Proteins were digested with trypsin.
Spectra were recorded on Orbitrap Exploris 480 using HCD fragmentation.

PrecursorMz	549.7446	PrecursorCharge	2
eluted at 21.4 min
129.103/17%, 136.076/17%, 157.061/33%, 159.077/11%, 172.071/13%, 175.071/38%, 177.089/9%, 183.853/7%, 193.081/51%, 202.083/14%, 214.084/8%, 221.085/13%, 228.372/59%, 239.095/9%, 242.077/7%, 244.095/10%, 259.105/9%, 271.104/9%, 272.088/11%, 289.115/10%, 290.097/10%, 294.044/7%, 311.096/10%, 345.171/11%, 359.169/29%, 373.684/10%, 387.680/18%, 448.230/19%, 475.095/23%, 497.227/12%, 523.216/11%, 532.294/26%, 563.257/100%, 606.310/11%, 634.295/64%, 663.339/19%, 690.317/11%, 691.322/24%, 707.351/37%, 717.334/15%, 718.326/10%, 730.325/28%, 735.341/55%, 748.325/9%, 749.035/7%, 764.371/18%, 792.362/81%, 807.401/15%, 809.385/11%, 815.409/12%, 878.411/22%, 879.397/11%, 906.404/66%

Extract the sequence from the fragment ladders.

The precursor sits at m/z 549.7446 with charge 2+, so the neutral mass is 1097.475 Da.

Reading the b ions from the N-terminus, with a proton (1.007) as the start:
b ion 448.230: +447.223 = an unresolved gap
b ion 563.257: +115.027 = D
b ion 634.295: +71.038 = A
b ion 735.341: +101.046 = T
b ion 792.362: +57.021 = G
b ion 906.404: +114.042 = N
The whole peptide (MH+ - H2O) lies 174.07 above the last b ion, matching tentatively S + S

Partial sequence: (447.223 Da)DATGN(174.07 Da).

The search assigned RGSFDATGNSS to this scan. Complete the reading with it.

447.223: RGSF, 447.223 by calculation
174.07: SS, 174.064 by calculation
The peptide's calculated mass is 1097.474 Da.

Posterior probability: 0.99
Fragment matches: b5 (563.257) | b8 (792.362) | b9 (906.404) | b6 (634.295) | b7 (735.341) | y2 (193.081) | y2-H2O (175.071) | a7 (707.351) | b7-H2O^2+ (359.169) | a9 (878.411) | b4 (448.230) | b8-H2O^2+ (387.680) | a8 (764.371) | b7-H2O (717.334) | internal NS (202.083) | internal GN (172.071) | b10^2+ (497.227) | internal TG (159.077) | y3-H2O (289.115) | y3-NH3 (290.097) | internal GNS (259.105)